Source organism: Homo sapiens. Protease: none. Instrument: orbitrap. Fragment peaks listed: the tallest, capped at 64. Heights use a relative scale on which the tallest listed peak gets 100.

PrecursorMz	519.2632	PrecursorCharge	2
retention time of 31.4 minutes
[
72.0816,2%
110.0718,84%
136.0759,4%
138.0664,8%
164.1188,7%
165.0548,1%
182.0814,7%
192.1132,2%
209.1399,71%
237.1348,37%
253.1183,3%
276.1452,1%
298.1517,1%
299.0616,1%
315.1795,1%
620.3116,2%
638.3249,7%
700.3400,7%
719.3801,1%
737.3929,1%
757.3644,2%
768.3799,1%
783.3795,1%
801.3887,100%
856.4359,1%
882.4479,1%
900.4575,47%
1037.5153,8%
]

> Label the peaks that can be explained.
mz,ion
182.0814,y1+ +Y
253.1183,y2+ +A
700.3400,y6+
801.3887,y7+ +T
900.4575,y8+ +V
237.1348,b2+ +HV
856.4359,b8+
783.3795,y7-H2O+
882.4479,y8-H2O+
768.3799,b7-NH3+
209.1399,a2+
1037.5153,p+
315.1795,internal TGR
72.0816,immonium V
110.0718,immonium H
136.0759,immonium Y

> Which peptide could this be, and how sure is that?
HVTGRYAAY (confident, 99%)